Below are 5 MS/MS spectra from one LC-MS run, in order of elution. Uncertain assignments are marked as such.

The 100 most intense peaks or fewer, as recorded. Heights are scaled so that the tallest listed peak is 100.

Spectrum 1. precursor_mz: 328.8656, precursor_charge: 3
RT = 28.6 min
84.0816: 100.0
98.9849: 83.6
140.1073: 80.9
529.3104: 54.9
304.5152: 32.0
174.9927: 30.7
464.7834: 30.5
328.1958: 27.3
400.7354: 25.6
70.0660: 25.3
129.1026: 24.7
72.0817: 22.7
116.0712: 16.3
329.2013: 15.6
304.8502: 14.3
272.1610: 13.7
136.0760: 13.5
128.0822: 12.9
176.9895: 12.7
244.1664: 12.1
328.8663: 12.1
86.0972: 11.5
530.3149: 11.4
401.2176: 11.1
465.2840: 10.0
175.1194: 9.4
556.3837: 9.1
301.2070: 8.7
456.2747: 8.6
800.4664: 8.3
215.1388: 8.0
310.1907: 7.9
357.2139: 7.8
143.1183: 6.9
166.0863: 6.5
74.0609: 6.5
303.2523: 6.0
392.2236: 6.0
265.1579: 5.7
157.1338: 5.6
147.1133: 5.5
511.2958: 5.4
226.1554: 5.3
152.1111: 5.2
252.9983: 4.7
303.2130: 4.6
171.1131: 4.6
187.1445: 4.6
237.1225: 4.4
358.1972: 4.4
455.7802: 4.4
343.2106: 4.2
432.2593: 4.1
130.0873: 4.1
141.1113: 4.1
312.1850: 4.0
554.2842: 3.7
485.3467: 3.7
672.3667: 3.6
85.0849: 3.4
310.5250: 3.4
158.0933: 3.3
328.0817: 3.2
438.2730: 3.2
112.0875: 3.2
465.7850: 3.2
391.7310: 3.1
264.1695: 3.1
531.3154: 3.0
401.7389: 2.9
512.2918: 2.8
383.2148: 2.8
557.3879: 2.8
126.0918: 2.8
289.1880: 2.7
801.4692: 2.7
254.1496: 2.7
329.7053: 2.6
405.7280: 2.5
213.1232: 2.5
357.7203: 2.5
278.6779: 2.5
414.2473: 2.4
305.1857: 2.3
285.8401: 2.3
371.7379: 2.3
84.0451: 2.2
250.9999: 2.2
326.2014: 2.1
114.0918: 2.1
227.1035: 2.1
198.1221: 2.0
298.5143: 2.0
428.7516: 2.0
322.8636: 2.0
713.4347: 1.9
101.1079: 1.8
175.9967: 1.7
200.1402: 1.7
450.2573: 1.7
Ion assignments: [(147.1133, "y(1)"), (74.0609, "y(1)++"), (303.2130, "y(2)"), (152.1111, "y(2)++"), (432.2593, "y(3)"), (529.3104, "y(4)"), (265.1579, "y(4)++"), (713.4347, "y(5)"), (357.2139, "y(5)++"), (800.4664, "y(6)"), (400.7354, "y(6)++"), (272.1610, "b(2)"), (456.2747, "b(3)"), (129.1026, "y(1)-H2O"), (130.0873, "y(1)-NH3"), (414.2473, "y(3)-H2O"), (511.2958, "y(4)-H2O"), (512.2918, "y(4)-NH3"), (391.7310, "y(6)-H2O++"), (392.2236, "y(6)-NH3++"), (254.1496, "b(2)-H2O"), (438.2730, "b(3)-H2O"), (157.1338, "a(1)"), (244.1664, "a(2)"), (322.8636, "precursor-H2O+++"), (328.8663, "precursor+++"), (70.0660, "imm P"), (84.0451, "imm E-H2O"), (84.0816, "imm K-NH3"), (101.1079, "imm K"), (112.0875, "imm R-NH3"), (85.0849, "imm K-NH3 M+1"), (530.3149, "y(4) M+1"), (531.3154, "y(4) M+2"), (801.4692, "y(6) M+1")]
Likeliest peptide: K(+56.03)SK(+56.03)PERK
Probability correct: 80%
Competing matches: (+56.03)-KSK(+56.03)PERK (5%)
Same sequence; the site is what is uncertain.

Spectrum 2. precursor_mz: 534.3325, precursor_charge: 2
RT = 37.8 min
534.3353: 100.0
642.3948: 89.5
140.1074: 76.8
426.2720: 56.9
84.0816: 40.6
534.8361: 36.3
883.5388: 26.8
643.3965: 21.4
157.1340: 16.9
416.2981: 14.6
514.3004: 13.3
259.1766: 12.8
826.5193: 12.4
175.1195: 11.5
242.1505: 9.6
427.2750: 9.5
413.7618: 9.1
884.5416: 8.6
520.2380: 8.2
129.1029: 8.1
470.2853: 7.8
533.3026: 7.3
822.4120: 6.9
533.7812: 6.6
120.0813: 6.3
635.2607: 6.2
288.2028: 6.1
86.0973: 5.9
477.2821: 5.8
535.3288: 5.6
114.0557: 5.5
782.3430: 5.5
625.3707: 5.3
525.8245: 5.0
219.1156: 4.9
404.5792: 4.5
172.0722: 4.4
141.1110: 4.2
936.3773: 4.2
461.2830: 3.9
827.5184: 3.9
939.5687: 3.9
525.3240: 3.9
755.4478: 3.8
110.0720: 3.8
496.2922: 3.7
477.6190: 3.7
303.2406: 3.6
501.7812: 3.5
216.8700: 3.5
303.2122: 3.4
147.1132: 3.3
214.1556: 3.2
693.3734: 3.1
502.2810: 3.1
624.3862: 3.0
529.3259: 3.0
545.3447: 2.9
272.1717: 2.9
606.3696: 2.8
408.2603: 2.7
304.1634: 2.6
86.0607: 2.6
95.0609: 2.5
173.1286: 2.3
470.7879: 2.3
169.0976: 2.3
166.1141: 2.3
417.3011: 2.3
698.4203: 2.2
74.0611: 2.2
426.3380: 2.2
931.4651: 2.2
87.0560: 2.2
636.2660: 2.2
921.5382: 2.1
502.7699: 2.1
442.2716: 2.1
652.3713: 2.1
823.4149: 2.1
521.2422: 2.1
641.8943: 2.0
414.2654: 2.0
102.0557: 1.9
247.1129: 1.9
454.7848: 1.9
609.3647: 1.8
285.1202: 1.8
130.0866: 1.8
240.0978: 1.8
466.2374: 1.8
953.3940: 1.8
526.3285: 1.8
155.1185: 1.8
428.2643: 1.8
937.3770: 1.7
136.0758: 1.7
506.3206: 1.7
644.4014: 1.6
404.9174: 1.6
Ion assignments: [(147.1132, "y(1)"), (303.2122, "y(2)"), (416.2981, "y(3)"), (545.3447, "y(4)"), (642.3948, "y(5)"), (826.5193, "y(6)"), (413.7618, "y(6)++"), (883.5388, "y(7)"), (442.2716, "y(7)++"), (242.1505, "b(2)"), (426.2720, "b(3)"), (652.3713, "b(5)"), (461.2830, "b(7)++"), (129.1029, "y(1)-H2O"), (130.0866, "y(1)-NH3"), (624.3862, "y(5)-H2O"), (625.3707, "y(5)-NH3"), (408.2603, "b(3)-H2O"), (157.1340, "a(1)"), (214.1556, "a(2)"), (525.3240, "precursor-H2O++"), (525.8245, "precursor-NH3++"), (534.3353, "precursor++"), (496.2922, "internal-PELR"), (84.0816, "imm K-NH3"), (86.0973, "imm L/I"), (102.0557, "imm E"), (414.2654, "y(6)++ M+1"), (417.3011, "y(3) M+1"), (427.2750, "b(3) M+1"), (526.3285, "precursor-NH3++ M+1"), (534.8361, "precursor++ M+1"), (643.3965, "y(5) M+1"), (644.4014, "y(5) M+2"), (827.5184, "y(6) M+1"), (884.5416, "y(7) M+1")]
Likeliest peptide: K(+56.03)GK(+56.03)PELRK
Probability correct: 85%
Competing matches: something else (15%)

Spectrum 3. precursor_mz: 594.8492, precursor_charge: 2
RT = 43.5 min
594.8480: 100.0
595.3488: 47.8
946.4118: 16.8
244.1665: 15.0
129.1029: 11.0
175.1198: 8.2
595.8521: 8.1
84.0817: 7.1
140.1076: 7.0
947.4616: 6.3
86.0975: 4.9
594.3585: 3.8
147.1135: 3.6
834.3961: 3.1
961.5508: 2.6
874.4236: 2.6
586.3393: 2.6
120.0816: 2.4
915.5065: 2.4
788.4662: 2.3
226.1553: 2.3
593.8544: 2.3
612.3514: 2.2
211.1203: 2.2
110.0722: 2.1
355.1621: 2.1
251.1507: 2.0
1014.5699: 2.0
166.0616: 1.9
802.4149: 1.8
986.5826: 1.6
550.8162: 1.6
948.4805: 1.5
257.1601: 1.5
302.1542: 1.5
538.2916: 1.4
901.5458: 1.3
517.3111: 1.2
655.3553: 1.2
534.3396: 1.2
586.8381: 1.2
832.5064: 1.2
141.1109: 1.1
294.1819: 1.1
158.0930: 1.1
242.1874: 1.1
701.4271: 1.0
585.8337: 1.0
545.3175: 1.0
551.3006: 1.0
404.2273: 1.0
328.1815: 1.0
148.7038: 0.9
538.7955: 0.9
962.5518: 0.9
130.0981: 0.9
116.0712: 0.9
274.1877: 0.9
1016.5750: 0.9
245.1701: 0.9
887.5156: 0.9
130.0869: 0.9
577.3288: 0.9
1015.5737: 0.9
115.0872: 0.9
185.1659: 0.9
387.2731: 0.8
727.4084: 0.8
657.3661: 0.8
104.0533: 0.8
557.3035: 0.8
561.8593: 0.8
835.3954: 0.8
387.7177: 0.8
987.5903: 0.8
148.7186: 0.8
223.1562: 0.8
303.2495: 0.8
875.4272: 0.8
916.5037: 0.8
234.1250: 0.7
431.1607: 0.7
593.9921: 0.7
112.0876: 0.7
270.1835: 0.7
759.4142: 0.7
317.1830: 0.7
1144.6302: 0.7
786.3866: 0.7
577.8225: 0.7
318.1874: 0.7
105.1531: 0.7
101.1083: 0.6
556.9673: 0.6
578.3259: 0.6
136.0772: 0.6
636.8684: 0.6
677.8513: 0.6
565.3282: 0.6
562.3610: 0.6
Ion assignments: [(175.1198, "y(1)"), (274.1877, "y(2)"), (387.2731, "y(3)"), (534.3396, "y(4)"), (832.5064, "y(6)"), (961.5508, "y(7)"), (655.3553, "b(5)"), (328.1815, "b(5)++"), (802.4149, "b(6)"), (915.5065, "b(7)"), (1014.5699, "b(8)"), (158.0930, "y(1)-NH3"), (257.1601, "y(2)-NH3"), (517.3111, "y(4)-NH3"), (701.4271, "y(5)-NH3"), (550.8162, "y(8)-NH3++"), (211.1203, "b(2)-NH3"), (887.5156, "a(7)"), (986.5826, "a(8)"), (585.8337, "precursor-H2O++"), (586.3393, "precursor-NH3++"), (594.8480, "precursor++"), (86.0975, "imm L/I"), (112.0876, "imm R-NH3"), (120.0816, "imm F"), (586.8381, "precursor-NH3++ M+1"), (595.3488, "precursor++ M+1"), (595.8521, "precursor++ M+2"), (916.5037, "b(7) M+1"), (962.5518, "y(7) M+1"), (987.5903, "a(8) M+1"), (1015.5737, "b(8) M+1"), (1016.5750, "b(8) M+2")]
Likeliest peptide: ARENK(+56.03)FIVR
Probability correct: 90%

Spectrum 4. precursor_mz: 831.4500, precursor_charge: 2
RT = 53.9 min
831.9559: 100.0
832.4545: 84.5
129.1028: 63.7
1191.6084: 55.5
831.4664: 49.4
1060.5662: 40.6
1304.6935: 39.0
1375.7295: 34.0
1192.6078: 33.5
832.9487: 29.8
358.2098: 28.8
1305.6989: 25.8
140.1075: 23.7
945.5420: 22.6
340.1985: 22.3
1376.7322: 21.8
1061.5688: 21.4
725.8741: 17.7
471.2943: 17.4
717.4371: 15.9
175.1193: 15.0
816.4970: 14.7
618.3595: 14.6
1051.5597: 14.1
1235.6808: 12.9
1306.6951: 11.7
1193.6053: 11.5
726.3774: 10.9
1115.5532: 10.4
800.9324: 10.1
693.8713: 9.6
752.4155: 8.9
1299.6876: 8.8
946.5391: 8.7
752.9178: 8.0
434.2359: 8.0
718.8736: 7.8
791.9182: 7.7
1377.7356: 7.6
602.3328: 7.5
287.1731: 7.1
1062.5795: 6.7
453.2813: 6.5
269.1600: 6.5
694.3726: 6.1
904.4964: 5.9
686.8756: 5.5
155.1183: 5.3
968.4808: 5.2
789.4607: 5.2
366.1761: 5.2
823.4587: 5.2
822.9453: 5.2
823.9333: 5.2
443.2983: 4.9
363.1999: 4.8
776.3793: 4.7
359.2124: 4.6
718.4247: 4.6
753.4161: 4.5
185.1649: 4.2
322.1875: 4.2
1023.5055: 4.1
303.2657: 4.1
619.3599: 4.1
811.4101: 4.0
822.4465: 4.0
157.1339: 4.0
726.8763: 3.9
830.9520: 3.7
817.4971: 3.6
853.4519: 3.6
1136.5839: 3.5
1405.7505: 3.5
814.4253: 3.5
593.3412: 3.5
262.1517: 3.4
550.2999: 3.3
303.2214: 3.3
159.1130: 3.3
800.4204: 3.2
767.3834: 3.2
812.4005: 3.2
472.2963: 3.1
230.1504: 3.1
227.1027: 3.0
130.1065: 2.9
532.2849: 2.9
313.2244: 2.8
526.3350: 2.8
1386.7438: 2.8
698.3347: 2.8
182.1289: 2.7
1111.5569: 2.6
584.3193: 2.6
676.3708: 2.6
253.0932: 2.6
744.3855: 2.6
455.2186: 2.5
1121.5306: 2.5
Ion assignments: [(175.1193, "y(1)"), (262.1517, "y(2)"), (363.1999, "y(3)"), (434.2359, "y(4)"), (618.3595, "y(5)"), (816.4970, "y(7)"), (945.5420, "y(8)"), (1060.5662, "y(9)"), (1191.6084, "y(10)"), (1304.6935, "y(11)"), (1375.7295, "y(12)"), (752.4155, "y(13)++"), (287.1731, "b(3)"), (358.2098, "b(4)"), (471.2943, "b(5)"), (602.3328, "b(6)"), (269.1600, "b(3)-H2O"), (340.1985, "b(4)-H2O"), (453.2813, "b(5)-H2O"), (584.3193, "b(6)-H2O"), (443.2983, "a(5)"), (822.4465, "precursor-H2O++"), (822.9453, "precursor-NH3++"), (230.1504, "internal-TK"), (313.2244, "internal-KAL"), (359.2124, "b(4) M+1"), (472.2963, "b(5) M+1"), (619.3599, "y(5) M+1"), (752.9178, "y(13)++ M+1"), (753.4161, "y(13)++ M+2"), (817.4971, "y(7) M+1"), (946.5391, "y(8) M+1"), (1061.5688, "y(9) M+1"), (1062.5795, "y(9) M+2"), (1192.6078, "y(10) M+1"), (1193.6053, "y(10) M+2"), (1305.6989, "y(11) M+1"), (1306.6951, "y(11) M+2"), (1376.7322, "y(12) M+1"), (1377.7356, "y(12) M+2")]
Likeliest peptide: GTKALMDEVVK(+56.03)ATSR
Probability correct: 90%

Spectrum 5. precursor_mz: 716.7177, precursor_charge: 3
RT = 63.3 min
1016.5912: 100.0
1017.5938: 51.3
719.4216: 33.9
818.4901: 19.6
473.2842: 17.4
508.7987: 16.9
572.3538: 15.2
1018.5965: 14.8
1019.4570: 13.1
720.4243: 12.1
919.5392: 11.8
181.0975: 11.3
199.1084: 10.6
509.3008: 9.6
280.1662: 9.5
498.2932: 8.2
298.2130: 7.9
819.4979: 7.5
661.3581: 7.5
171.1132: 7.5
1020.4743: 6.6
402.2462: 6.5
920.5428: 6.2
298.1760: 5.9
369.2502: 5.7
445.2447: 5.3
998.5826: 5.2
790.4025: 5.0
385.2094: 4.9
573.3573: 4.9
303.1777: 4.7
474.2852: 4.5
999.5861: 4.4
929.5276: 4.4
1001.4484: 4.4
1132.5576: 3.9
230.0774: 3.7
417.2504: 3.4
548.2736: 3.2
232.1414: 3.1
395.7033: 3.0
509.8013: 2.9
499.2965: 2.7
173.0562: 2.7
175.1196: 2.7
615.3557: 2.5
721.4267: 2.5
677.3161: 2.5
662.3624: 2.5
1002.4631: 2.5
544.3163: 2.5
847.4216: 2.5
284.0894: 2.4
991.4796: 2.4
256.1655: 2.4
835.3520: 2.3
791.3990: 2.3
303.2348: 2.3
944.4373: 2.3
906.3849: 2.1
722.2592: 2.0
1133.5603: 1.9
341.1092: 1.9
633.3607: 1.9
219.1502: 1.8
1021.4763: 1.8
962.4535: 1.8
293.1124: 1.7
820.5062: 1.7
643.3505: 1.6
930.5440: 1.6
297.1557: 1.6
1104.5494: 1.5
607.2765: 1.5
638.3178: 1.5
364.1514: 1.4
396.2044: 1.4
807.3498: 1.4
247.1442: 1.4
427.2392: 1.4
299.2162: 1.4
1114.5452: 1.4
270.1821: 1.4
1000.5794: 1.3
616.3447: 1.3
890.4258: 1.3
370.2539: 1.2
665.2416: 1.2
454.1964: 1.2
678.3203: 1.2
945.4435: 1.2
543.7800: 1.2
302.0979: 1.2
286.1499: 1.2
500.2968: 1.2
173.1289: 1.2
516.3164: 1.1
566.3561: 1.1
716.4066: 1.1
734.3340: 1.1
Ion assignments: [(175.1196, "y(1)"), (232.1414, "y(2)"), (303.1777, "y(3)"), (402.2462, "y(4)"), (473.2842, "y(5)"), (572.3538, "y(6)"), (719.4216, "y(7)"), (818.4901, "y(8)"), (919.5392, "y(9)"), (1016.5912, "y(10)"), (508.7987, "y(10)++"), (298.2130, "b(2)"), (369.2502, "b(3)"), (498.2932, "b(4)"), (661.3581, "b(5)"), (790.4025, "b(6)"), (395.7033, "b(6)++"), (847.4216, "b(7)"), (962.4535, "b(8)"), (1132.5576, "b(10)"), (286.1499, "y(3)-NH3"), (998.5826, "y(10)-H2O"), (643.3505, "b(5)-H2O"), (944.4373, "b(8)-H2O"), (1114.5452, "b(10)-H2O"), (633.3607, "a(5)"), (171.1132, "internal-GI"), (173.0562, "internal-GD"), (181.0975, "internal-PT-H2O"), (199.1084, "internal-PT"), (219.1502, "internal-VF-CO"), (230.0774, "internal-GDG"), (247.1442, "internal-VF"), (256.1655, "internal-K(+56.03)A"), (270.1821, "internal-VAV"), (280.1662, "internal-PTV-H2O"), (284.0894, "internal-EGD-H2O"), (293.1124, "internal-EY"), (298.1760, "internal-PTV"), (302.0979, "internal-EGD"), (364.1514, "internal-AEY"), (385.2094, "internal-K(+56.03)AE"), (417.2504, "internal-VFVA"), (445.2447, "internal-PTVF"), (544.3163, "internal-PTVFV"), (548.2736, "internal-K(+56.03)AEY"), (615.3557, "internal-PTVFVA"), (299.2162, "b(2) M+1"), (370.2539, "b(3) M+1"), (396.2044, "b(6)++ M+1"), (474.2852, "y(5) M+1"), (499.2965, "b(4) M+1"), (500.2968, "b(4) M+2"), (509.3008, "y(10)++ M+1"), (509.8013, "y(10)++ M+2"), (573.3573, "y(6) M+1"), (662.3624, "b(5) M+1"), (720.4243, "y(7) M+1"), (721.4267, "y(7) M+2"), (791.3990, "b(6) M+1"), (819.4979, "y(8) M+1"), (820.5062, "y(8) M+2"), (920.5428, "y(9) M+1"), (945.4435, "b(8)-H2O M+1"), (999.5861, "y(10)-H2O M+1"), (1017.5938, "y(10) M+1"), (1018.5965, "y(10) M+2"), (1133.5603, "b(10) M+1")]
Likeliest peptide: IK(+56.03)AEYEGDGIPTVFVAVAGR
Probability correct: 90%

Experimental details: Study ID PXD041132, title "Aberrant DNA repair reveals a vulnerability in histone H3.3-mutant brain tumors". Sample origin: Homo sapiens. The study asks how pediatric glioma histone H3.3 mutations (K27M, G34R, G34V) affect histone modifications alongside aberrant DNA repair. U2OS cells expressing SNAP-tagged wild-type or mutant H3.3 were extracted, and histone bands were profiled for post-translational modifications by label-free LC-MS/MS, with solvent blanks included. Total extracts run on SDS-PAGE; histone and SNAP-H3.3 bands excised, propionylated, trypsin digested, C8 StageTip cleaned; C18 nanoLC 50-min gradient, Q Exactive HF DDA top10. Sample conditions: strain: U2OS; material: cells (histone gel bands from total extract). The enzyme used for digestion was trypsin. The instrument was Q Exactive HF, and the fragmentation method was HCD.